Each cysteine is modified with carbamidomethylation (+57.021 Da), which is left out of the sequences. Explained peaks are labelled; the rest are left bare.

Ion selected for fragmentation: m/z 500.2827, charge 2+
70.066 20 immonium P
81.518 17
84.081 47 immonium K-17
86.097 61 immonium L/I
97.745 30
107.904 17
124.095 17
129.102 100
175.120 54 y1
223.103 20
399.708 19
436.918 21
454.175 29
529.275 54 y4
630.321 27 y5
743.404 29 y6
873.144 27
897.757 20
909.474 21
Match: KQLTEQPR [99%]
Mods: none
Molecular formula: C42H74N14O14
Calculated mass: 998.5509 Da
Mass error: -0.0 ppm
Matched intensity: 46%
Bonds covered: 4 of 7
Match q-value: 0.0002
Source protein: Glycosyl hydrolase family 88 (BKM63_20775, A0A1J7BMA9)
Position in protein: 150-157
Protein's organism: Flavobacterium johnsoniae
Observed mass: 998.551 Da
Stretches of unproven order: K1-Q2, E5-P7

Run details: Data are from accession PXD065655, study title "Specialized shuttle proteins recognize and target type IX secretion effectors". Organism of origin: Flavobacterium johnsoniae. Conditions of this sample: strain: CJ1827 (streptomycin-resistant derivative of ATCC 17061); material: cell lysate; medium: Casitone Yeast Extract (CYE); extract: anti-GFP co-immunoprecipitation after DSSO cross-linking. The digestion used trypsin. For these measurements the instrument was Q Exactive Plus. These are deconvoluted peaks, so an ion of higher charge, the precursor included, can appear at its 1+ m/z.